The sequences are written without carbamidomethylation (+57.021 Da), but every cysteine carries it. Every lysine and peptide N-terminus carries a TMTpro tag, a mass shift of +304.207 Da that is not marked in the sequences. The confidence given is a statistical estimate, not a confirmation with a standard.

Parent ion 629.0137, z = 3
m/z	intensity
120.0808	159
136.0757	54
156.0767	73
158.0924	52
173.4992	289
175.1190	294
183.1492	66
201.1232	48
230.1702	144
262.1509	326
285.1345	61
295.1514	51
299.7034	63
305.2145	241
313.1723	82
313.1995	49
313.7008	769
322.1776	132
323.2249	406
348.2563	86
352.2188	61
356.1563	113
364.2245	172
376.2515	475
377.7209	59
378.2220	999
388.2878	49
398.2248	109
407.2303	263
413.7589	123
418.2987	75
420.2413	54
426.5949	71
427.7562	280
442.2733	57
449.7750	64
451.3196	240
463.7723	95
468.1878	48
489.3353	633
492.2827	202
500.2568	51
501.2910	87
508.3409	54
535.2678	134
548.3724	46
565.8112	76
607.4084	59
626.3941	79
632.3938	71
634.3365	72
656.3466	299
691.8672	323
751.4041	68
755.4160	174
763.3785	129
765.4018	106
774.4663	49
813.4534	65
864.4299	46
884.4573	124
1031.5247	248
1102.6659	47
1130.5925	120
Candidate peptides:
1. AIHEVFEVGVTSHR 0.99
PTMs: only the fixed ones | Elemental formula: C78[13C]7H134N22[15N]2O24 | Calculated monoisotopic mass: 1884.0178 Da | Mass error: +0.8 ppm | Backbone bonds with an ion: 10 of 13 | From protein: Ras-related GTP-binding protein (Rragc, A0ABK0LH83) | Organism: Rattus norvegicus | Neutral mass: 1884.019 Da | Stretches of unproven order: G9-V10, T11-H13
Assignments:
120.0808,imm(F)
158.0924,y1-NH3
175.1190,y1
201.1232,internal-VT
295.1514,y2-NH3
305.2145,tag ion
313.7008,b3^2
348.2563,a1
376.2515,b1
378.2220,b4^2
427.7562,b5^2
489.3353,b2
492.2827,b6-H2O^2
500.2568,y4
501.2910,b6^2
565.8112,b7^2
626.3941,b3
656.3466,y6
755.4160,y7
884.4573,y8
1031.5247,y9
1130.5925,y10

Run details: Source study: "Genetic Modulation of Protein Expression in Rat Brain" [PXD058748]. Organism: Rattus norvegicus. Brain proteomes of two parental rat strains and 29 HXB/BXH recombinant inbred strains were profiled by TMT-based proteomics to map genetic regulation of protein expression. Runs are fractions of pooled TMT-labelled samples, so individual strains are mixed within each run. Recorded for this sample: material: whole brain. Protease used: trypsin. The instrument was Orbitrap Fusion, and the fragmentation method was HCD.